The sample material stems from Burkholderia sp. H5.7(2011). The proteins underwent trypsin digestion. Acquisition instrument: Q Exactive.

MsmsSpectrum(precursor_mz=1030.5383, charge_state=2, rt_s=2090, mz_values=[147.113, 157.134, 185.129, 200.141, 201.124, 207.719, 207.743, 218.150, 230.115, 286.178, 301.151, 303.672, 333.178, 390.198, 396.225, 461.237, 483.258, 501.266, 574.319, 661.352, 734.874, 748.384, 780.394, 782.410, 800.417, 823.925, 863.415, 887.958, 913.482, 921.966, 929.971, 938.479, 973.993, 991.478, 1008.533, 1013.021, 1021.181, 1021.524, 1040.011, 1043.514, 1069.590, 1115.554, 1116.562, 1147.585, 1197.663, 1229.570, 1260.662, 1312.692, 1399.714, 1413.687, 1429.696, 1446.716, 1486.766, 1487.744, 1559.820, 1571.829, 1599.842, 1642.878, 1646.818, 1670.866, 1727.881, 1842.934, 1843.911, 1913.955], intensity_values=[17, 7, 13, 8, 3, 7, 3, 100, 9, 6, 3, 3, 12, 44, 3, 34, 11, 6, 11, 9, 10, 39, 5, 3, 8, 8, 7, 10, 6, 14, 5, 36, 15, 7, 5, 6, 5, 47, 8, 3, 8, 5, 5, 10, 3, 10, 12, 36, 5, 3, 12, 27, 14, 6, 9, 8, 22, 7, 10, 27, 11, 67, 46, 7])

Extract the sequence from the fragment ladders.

Given a precursor m/z of 1030.5383 and a charge of 2+, the neutral mass equals 2059.062 Da.

y ions read from the C-terminal end; the starting point is water plus a proton (19.018):
y1 147.113: +128.095 = K
y2 218.150: +71.037 = A
y3 333.178: +115.028 = D
y4 390.198: +57.020 = G
y5 461.237: +71.039 = A
y6 574.319: +113.082 = L/I
y7 661.352: +87.033 = S
y8 748.384: +87.032 = S
y9 863.415: +115.031 = D
y10 991.478: +128.063 = Q
y11 1147.585: +156.107 = R
y12 1260.662: +113.077 = L/I
y14 1446.716: +186.054 = a gap that could be A + D, or E + G
y16 1646.818: +200.102 = a gap that could be L/I + S, or T + V
From the last y ion to the intact peptide (MH+): 413.25 = a gap that this step does not resolve

Series: b; read from: N-terminus; start: a proton (1.007):
b2 185.129: +184.122 = a gap that could be A + L/I
b3 286.178: +101.049 = T
b5 501.266: +215.088 = a gap that could be N + T, or Q + S
b ion 800.417: +299.151 = a gap that could be L/I + W
b ion 1069.590: +269.173 = a gap that could be L/I + R
b ion 1197.663: +128.073 = Q
b ion 1312.692: +115.029 = D
b ion 1399.714: +87.022 = S
b ion 1599.842: +200.128 = a gap that could be L/I + S, or T + V
b ion 1670.866: +71.024 = A
b ion 1727.881: +57.015 = G
b ion 1913.955: +186.074 = a gap that could be W, or A + D, or E + G
Whole peptide (MH+, less water) minus the last b ion: 128.10 = K

Across the two ladders, b 286.178 to the complement of y 1646.818: 128.08 = Q
Across the two ladders, b 501.266 to the complement of y 1646.818: 87.01 = S
Across the two ladders, b 501.266 to the complement of y 1446.716: 113.09 = L/I

Result: <gap 184.122>TQSL<gap 186.054>LRQDSSLAGDAK, incomplete where a mass is shown. L stands for leucine or isoleucine, which have the same mass.

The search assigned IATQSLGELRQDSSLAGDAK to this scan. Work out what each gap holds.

184.122: IA, 184.121 by calculation
186.054: GE, 186.064 by calculation
Calculated mass 2059.055 Da; observed 2059.062 Da.

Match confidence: 0.99
Annotation:
- y1, 147.113
- y2, 218.150
- y3, 333.178
- y4, 390.198
- y5, 461.237
- y6, 574.319
- y7, 661.352
- y8, 748.384
- y9, 863.415
- y10, 991.478
- y11, 1147.585
- y12, 1260.662
- y14, 1446.716
- y15, 1559.820
- y15^2, 780.394
- y16, 1646.818
- y16^2, 823.925
- y17^2, 887.958
- y18^2, 938.479
- y19^2, 973.993
- b2, 185.129
- b3, 286.178
- b5, 501.266
- b8, 800.417
- b10, 1069.590
- b11, 1197.663
- b12, 1312.692
- b13, 1399.714
- b14, 1486.766
- b15, 1599.842
- b16, 1670.866
- b17, 1727.881
- b18, 1842.934
- b18^2, 921.966
- b19, 1913.955
- y2-H2O, 200.141
- y2-NH3, 201.124
- y14-NH3, 1429.696
- y18-NH3^2, 929.971
- b4-H2O, 396.225
- b5-H2O, 483.258
- b8-H2O, 782.410
- b14-H2O^2, 734.874
- a2, 157.134
- a16, 1642.878
- precursor-H2O^2, 1021.524
- int(TQ), 230.115
- int(ATQ), 301.151